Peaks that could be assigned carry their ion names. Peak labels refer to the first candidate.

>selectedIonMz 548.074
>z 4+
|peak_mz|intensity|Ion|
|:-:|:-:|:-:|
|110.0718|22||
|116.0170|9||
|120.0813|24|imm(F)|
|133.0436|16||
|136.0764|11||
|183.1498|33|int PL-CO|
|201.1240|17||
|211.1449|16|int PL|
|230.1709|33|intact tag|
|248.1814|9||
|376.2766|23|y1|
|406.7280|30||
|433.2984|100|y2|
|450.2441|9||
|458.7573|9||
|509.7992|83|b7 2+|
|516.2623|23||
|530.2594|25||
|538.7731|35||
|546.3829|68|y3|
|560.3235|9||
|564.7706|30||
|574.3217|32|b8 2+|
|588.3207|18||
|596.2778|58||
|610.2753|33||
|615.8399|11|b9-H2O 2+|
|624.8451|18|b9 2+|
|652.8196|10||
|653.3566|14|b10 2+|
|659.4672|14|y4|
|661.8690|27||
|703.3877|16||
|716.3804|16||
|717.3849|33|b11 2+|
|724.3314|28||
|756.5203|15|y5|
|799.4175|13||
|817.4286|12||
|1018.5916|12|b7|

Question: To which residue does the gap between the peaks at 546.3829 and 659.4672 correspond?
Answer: The spacing comes out at 113.0843. That corresponds to leucine or isoleucine (L/I), residue mass 113.0841.

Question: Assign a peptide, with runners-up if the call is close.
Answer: [TMT6plex]-RGVFITN[Deamidated]ETGQPLIGK[TMT6plex]
Confidence: almost certain, 99%
Competing matches: none

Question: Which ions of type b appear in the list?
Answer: b7, b8, b9, b10 and b11.